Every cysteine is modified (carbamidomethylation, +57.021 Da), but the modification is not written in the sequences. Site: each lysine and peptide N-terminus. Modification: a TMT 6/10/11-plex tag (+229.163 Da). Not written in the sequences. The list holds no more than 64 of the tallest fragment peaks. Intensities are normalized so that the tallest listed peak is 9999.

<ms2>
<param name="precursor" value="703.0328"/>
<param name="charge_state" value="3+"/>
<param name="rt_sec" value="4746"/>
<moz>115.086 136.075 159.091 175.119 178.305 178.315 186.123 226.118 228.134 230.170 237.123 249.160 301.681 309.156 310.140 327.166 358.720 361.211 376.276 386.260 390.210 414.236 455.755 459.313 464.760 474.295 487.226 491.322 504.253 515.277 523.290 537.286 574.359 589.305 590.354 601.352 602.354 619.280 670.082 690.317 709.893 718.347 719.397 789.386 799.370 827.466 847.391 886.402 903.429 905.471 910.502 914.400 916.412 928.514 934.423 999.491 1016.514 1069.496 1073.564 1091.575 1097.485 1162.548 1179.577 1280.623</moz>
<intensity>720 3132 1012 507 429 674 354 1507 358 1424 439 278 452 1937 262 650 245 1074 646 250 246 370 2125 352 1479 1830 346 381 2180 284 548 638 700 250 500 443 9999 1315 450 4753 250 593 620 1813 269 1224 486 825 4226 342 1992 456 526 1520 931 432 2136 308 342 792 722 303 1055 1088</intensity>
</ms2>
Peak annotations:
ion	m/z
y1 +R	175.12
y4 +SGA	390.21
y5 +N	504.25
y6 +D	619.28
y7 +A	690.32
y8 +V	789.39
y9 +N	903.43
y10 +L	1016.51
y11 +Y	1179.58
y12 +T	1280.62
b1 +M	361.21
b2 +I	474.30
b3 +Q	602.35
b5 +PQ	827.47
b6 +T	928.51
b7 +Y	1091.58
y5-17	487.23
y9-17	886.40
y10-17	999.49
y11-17	1162.55
b6-18	910.50
b7-18	1073.56
a3	574.36
int QP	226.12
int LN	228.13
int PQT-18	309.16
int PQT	327.17
Y immonium	136.08
tag ion	230.17
Proposed sequence: MIQPQTYLNVADNSGAR
Probability: 99%
Calculated monoisotopic mass: 2106.0731 Da
Error: +1.7 ppm
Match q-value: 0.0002
Protein's organism: Arabidopsis thaliana
Measured neutral mass: 2106.077 Da
Residues the ladder does not order: P4-Q5, S14-A16

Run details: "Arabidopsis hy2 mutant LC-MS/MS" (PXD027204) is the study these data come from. Taxon: Arabidopsis thaliana. Conditions of this sample: strain: Col-4; material: seedlings; genotype: wild type; medium: half-strength Murashige and Skoog, 1% sucrose, agar; fraction: 5. Digested with trypsin. Instrument: Orbitrap Fusion Lumos; fragmentation: HCD.